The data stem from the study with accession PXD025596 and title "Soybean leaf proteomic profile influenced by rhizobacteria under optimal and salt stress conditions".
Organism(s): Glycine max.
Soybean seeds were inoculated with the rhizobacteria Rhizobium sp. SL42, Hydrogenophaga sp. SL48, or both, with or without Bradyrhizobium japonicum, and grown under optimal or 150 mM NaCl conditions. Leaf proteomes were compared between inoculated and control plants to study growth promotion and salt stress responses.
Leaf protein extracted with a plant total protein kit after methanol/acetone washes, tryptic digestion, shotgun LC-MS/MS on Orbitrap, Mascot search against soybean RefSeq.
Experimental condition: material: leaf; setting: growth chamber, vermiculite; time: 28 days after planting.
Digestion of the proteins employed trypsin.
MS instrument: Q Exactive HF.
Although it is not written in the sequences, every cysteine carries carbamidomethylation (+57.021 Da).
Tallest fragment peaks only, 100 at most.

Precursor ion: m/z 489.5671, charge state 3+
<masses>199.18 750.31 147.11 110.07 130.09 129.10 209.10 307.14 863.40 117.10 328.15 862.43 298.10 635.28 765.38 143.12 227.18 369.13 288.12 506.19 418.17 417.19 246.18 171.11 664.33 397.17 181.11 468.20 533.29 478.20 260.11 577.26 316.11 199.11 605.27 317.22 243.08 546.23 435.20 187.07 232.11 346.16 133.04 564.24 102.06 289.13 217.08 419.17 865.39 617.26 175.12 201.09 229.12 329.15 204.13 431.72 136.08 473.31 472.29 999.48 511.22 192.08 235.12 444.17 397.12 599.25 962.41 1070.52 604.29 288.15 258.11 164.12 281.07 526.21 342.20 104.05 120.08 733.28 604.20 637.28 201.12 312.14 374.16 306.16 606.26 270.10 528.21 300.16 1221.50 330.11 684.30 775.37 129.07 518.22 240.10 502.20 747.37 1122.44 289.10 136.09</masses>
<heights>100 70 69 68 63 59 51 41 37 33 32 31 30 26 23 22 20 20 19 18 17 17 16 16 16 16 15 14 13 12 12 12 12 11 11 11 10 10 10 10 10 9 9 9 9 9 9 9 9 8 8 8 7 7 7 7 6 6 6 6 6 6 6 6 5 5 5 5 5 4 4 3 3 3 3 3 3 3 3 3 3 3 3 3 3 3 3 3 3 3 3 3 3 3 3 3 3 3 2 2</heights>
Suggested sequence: VCHAHPTMSEAVK (very high)
Mods: only the fixed ones
Monoisotopic mass: 1465.6806 Da
Intensity explained: 42%
Bonds covered: 12 of 12
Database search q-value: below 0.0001
Observed mass: 1465.679 Da
Stretches of unproven order: none
Interpreted peaks: 102.06 (imm. E); 104.05 (imm. M); 110.07 (imm. H); 129.10 (y1-H2O); 130.09 (y1-NH3); 133.04 (imm. C(cam)); 147.11 (y1); 232.11 (a2); 246.18 (y2); 260.11 (b2); 288.12 (SEA internal); 300.16 (EAV internal); 306.16 (AHP internal); 317.22 (y3); 346.16 (HAH internal); 369.13 (CHA internal); 397.17 (b3); 431.72 (y8 2+); 468.20 (b4); 506.19 (CHAH internal); 511.22 (b9 2+); 533.29 (y5); 577.26 (a5); 604.29 (y11 2+); 605.27 (b5); 617.26 (PTMSEA internal); 664.33 (y6); 684.30 (y12 2+); 747.37 (y7-H2O); 765.38 (y7); 862.43 (y8); 999.48 (y9); 1070.52 (y10); 1221.50 (b11)
Likely interfering peptide: ILDAEQCK [z=2] - 227.18 (b2); 307.14 (y2); 342.20 (b3); 435.20 (y3); 564.24 (y4); 635.28 (y5); 750.31 (y6)